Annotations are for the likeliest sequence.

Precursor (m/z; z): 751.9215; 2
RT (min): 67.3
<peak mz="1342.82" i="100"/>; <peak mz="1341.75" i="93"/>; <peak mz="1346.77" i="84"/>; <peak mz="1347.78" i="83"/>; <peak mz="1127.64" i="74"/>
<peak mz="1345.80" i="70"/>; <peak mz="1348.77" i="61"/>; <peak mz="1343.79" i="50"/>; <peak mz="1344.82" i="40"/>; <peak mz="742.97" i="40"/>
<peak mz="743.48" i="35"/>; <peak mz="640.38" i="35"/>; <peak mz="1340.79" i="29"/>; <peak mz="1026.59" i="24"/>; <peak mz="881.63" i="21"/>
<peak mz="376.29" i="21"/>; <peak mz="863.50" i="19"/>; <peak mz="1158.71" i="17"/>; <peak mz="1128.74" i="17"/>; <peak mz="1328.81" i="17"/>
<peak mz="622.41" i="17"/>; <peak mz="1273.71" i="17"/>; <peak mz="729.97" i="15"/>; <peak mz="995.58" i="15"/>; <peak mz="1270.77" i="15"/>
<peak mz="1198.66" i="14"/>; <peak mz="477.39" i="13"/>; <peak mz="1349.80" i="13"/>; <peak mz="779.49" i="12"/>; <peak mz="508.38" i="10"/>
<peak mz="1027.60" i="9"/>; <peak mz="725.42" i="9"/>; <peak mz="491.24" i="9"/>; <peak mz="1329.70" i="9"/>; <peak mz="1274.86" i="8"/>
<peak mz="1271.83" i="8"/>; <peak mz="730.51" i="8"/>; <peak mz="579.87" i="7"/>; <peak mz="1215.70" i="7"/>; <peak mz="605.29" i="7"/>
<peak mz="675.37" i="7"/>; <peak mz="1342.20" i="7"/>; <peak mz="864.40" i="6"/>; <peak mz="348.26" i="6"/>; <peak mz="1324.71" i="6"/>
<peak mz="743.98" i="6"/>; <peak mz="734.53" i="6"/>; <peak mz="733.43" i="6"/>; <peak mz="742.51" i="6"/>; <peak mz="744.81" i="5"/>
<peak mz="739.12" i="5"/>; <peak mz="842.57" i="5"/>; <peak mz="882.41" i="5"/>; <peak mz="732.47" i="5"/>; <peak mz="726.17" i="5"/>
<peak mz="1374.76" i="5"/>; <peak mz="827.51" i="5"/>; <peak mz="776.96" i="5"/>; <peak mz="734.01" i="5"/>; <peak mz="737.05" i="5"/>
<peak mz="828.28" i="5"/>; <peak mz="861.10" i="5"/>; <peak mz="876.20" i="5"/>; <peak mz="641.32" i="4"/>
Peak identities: 348.26 is a1, 376.29 is b1, 477.39 is b2, 491.24 is y4-NH3, 508.38 is y4, 605.29 is y5-NH3, 622.41 is y5 or b3-H2O, 640.38 is b3, 641.32 is b3 isotope, 725.42 is a4, 732.47 is y6-H2O, 733.43 is y6-NH3, 742.97 is precursor-H2O(2+), 863.50 is y7, 864.40 is y7 isotope, 881.63 is b5, 995.58 is b6, 1026.59 is y8, 1027.60 is y8 isotope, 1127.64 is y9, 1128.74 is y9 isotope, 1158.71 is b7, 1198.66 is b8-NH3, 1215.70 is b8, 1328.81 is b9, 1329.70 is b9 isotope
Peptide call: [TMTpro]-ATYIQNYGLR (prob. 99%)
Calculated monoisotopic mass: 1501.8214 Da | Share of listed intensity explained: 34% | Bonds covered: 8 of 9 | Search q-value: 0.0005 | Residues the ladder does not order: I4-Q5

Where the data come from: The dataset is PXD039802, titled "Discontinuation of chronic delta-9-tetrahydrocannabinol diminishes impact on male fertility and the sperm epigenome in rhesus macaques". Sampled organism(s): Macaca mulatta. Conditions of this sample: run type: fraction series; material: seminal fluid; mixed conditions: pre-THC, moderate THC, heavy THC and post-discontinuation samples plus pooled reference. Protein digestion was performed with trypsin. Measured on Orbitrap Fusion. Fragment masses are of low resolution, good to about 0.5 m/z.